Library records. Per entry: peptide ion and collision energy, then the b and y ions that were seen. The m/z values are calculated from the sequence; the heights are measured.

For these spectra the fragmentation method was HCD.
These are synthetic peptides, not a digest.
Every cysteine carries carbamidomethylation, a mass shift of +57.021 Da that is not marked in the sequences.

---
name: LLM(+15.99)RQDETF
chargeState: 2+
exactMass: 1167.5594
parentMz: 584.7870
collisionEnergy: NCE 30
mz_array: [166.086, 227.175, 267.134, 387.202, 451.724, 502.247, 530.312, 658.370, 773.397, 795.363, 902.440, 942.399, 1003.488, 1055.483]
intensity_array: [83, 39, 90, 24, 27, 29, 11, 12, 35, 17, 100, 66, 41, 14]
assignment: ["y1", "b2", "y2", "b6^2+", "b7^2+", "b8^2+", "b4", "b5", "b6", "y6", "b7", "y7", "b8", "y8"]

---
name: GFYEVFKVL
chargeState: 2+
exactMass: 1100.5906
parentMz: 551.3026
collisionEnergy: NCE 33
mz_array: [132.102, 205.097, 231.170, 359.265, 368.160, 497.203, 506.334, 596.271, 605.402, 734.445, 743.340, 897.508, 970.503]
intensity_array: [86, 83, 55, 98, 66, 82, 84, 50, 100, 71, 32, 38, 53]
assignment: ["y1", "b2", "y2", "y3", "b3", "b4", "y4", "b5", "y5", "y6", "b6", "y7", "b8"]

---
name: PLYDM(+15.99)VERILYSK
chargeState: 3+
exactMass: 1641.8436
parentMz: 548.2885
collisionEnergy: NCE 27
mz_array: [147.113, 211.144, 234.145, 510.745, 567.287, 577.816, 623.829, 635.329, 705.360, 716.861, 773.403]
intensity_array: [6, 17, 6, 3, 9, 9, 6, 11, 3, 100, 46]
assignment: ["y1", "b2", "y2", "b8^2+", "b9^2+", "y9^2+", "b10^2+", "y10^2+", "b11^2+", "y11^2+", "y12^2+"]

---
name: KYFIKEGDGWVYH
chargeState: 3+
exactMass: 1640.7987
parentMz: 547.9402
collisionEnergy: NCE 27
mz_array: [156.077, 292.166, 319.140, 405.231, 418.208, 433.742, 439.234, 491.256, 545.751, 552.318, 602.293, 604.288, 612.806, 661.309, 662.340, 675.828, 743.872, 757.359, 776.336, 833.358, 962.400, 1090.495, 1203.579, 1323.673]
intensity_array: [100, 9, 41, 6, 15, 2, 5, 11, 26, 18, 18, 9, 5, 21, 12, 71, 9, 91, 5, 18, 14, 11, 2, 2]
assignment: ["y1", "b2", "y2", "b6^2+", "y3", "b7^2+", "b3", "b8^2+", "y9^2+", "b4", "y10^2+", "y4", "b10^2+", "y5", "b11^2+", "y11^2+", "b12^2+", "y12^2+", "y6", "y7", "y8", "y9", "y10", "b11"]

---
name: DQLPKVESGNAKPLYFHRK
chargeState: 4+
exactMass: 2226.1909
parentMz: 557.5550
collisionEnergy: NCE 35
mz_array: [147.113, 220.640, 244.093, 294.174, 303.214, 357.177, 375.706, 425.244, 432.248, 440.273, 444.251, 473.261, 480.774, 493.272, 544.822, 549.298, 580.340, 582.325, 587.341, 591.997, 624.348, 637.362, 642.335, 662.042, 665.873, 681.393, 709.389, 739.404, 750.405, 773.910, 823.444, 863.489, 887.492, 936.018, 960.541]
intensity_array: [26, 2, 100, 4, 5, 7, 3, 2, 3, 14, 3, 5, 40, 2, 7, 8, 4, 2, 16, 10, 37, 3, 2, 8, 7, 2, 13, 2, 16, 14, 20, 5, 5, 2, 39]
assignment: ["y1", "y3^2+", "b2", "y4^2+", "y2", "b3", "y5^2+", "y10^3+", "y6^2+", "y3", "y11^3+", "y12^3+", "y7^2+", "b14^3+", "y8^2+", "y14^3+", "y9^2+", "b5", "y4", "y15^3+", "y16^3+", "y10^2+", "b17^3+", "y17^3+", "y11^2+", "b6", "y12^2+", "b14^2+", "y5", "y13^2+", "y14^2+", "y6", "y15^2+", "y16^2+", "y7"]

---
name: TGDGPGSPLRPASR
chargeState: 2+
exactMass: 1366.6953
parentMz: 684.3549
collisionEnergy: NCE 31
mz_array: [175.119, 398.743, 430.241, 519.296, 547.807, 572.231, 605.320, 633.831, 938.469, 1193.591]
intensity_array: [5, 2, 8, 2, 100, 1, 3, 1, 3, 2]
assignment: ["y1", "y7^2+", "y4", "y10^2+", "y11^2+", "b7", "y12^2+", "y13^2+", "b10", "b13"]

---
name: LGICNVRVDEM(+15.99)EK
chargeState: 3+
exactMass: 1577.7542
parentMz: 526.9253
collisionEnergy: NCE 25
mz_array: [147.113, 171.113, 284.197, 461.719, 511.253, 552.233, 568.274, 648.290, 704.832, 733.342]
intensity_array: [1, 7, 2, 2, 2, 2, 7, 46, 29, 100]
assignment: ["y1", "b2", "b3", "y7^2+", "y8^2+", "y4", "y9^2+", "y10^2+", "y11^2+", "y12^2+"]

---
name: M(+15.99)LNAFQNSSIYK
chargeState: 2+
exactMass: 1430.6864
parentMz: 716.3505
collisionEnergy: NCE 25
mz_array: [147.113, 261.127, 310.176, 375.170, 423.260, 446.207, 493.751, 510.292, 529.269, 586.291, 593.275, 597.324, 642.833, 711.367, 721.334, 835.377, 839.426, 922.409, 986.494, 1009.441, 1057.531, 1122.525, 1171.574, 1284.658, 1285.588]
intensity_array: [13, 68, 31, 29, 6, 35, 3, 9, 4, 7, 12, 13, 3, 29, 5, 2, 44, 3, 67, 1, 53, 2, 100, 9, 2]
assignment: ["y1", "b2", "y2", "b3", "y3", "b4", "y8^2+", "y4", "y9^2+", "y10^2+", "b5", "y5", "y11^2+", "y6", "b6", "b7", "y7", "b8", "y8", "b9", "y9", "b10", "y10", "y11", "b11"]

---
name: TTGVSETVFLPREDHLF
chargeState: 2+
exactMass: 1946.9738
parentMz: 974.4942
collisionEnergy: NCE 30
mz_array: [203.103, 260.124, 279.170, 359.193, 416.229, 446.225, 531.256, 575.267, 636.840, 676.315, 775.383, 795.402, 816.400, 835.413, 844.936, 873.446, 891.955, 913.453, 922.452, 1026.537, 1173.605, 1272.674, 1373.721, 1502.764, 1532.759, 1589.796]
intensity_array: [18, 34, 6, 18, 10, 6, 3, 7, 2, 8, 6, 6, 6, 20, 3, 8, 9, 100, 4, 36, 73, 25, 32, 11, 8, 27]
assignment: ["b2", "b3", "y2", "b4", "y3", "b5", "y4", "b6", "y10^2+", "b7", "b8", "y13^2+", "y6", "b15^2+", "y14^2+", "y15^2+", "b16^2+", "y7", "b9", "y8", "y9", "y10", "y11", "y12", "b14", "y13"]

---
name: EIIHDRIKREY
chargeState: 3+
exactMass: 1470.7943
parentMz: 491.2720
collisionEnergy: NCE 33
mz_array: [182.081, 243.134, 432.756, 467.225, 490.270, 558.799, 595.320, 615.341, 645.867, 671.883, 708.404]
intensity_array: [3, 6, 16, 1, 28, 84, 3, 100, 4, 9, 2]
assignment: ["y1", "b2", "y6^2+", "y3", "y7^2+", "y8^2+", "y4", "y9^2+", "b10^2+", "y10^2+", "y5"]

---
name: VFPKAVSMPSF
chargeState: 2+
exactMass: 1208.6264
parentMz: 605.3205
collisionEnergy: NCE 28
mz_array: [166.086, 247.144, 253.118, 350.171, 481.212, 482.252, 543.329, 555.786, 642.397, 729.429, 860.470, 866.444, 963.497, 1044.555]
intensity_array: [17, 31, 12, 100, 6, 37, 4, 2, 8, 7, 41, 3, 56, 5]
assignment: ["y1", "b2", "y2", "y3", "y4", "y9^2+", "b5", "y10^2+", "b6", "b7", "b8", "y8", "y9", "b10"]

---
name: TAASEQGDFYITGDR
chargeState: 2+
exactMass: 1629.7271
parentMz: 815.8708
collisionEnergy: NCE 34
mz_array: [173.092, 175.119, 244.129, 290.146, 331.161, 347.167, 448.215, 460.204, 561.299, 645.284, 724.362, 871.431, 986.458, 1043.479, 1171.538, 1300.580, 1387.612, 1458.650]
intensity_array: [81, 43, 31, 4, 10, 24, 55, 6, 36, 2, 37, 66, 23, 100, 50, 26, 34, 15]
assignment: ["b2", "y1", "b3", "y2", "b4", "y3", "y4", "b5", "y5", "b7", "y6", "y7", "y8", "y9", "y10", "y11", "y12", "y13"]

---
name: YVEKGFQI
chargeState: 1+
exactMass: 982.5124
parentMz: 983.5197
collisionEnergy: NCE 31
mz_array: [263.139, 392.182, 520.277, 577.298, 592.345, 721.388, 724.366, 820.456, 852.425]
intensity_array: [75, 56, 19, 49, 100, 43, 85, 10, 33]
assignment: ["b2", "b3", "b4", "b5", "y5", "y6", "b6", "y7", "b7"]

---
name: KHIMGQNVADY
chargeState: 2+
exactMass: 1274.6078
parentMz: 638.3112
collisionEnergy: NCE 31
mz_array: [182.081, 266.161, 297.108, 348.187, 368.145, 379.245, 405.208, 454.742, 467.214, 490.261, 510.286, 547.774, 567.307, 695.366, 709.315, 809.409, 897.377, 908.477, 979.514, 1094.541, 1147.520]
intensity_array: [100, 19, 83, 4, 11, 33, 61, 50, 4, 16, 27, 28, 7, 23, 2, 58, 3, 45, 40, 24, 1]
assignment: ["y1", "b2", "y2", "b6^2+", "y3", "b3", "b7^2+", "b8^2+", "y4", "b9^2+", "b4", "b10^2+", "b5", "b6", "y6", "b7", "y8", "b8", "b9", "b10", "y10"]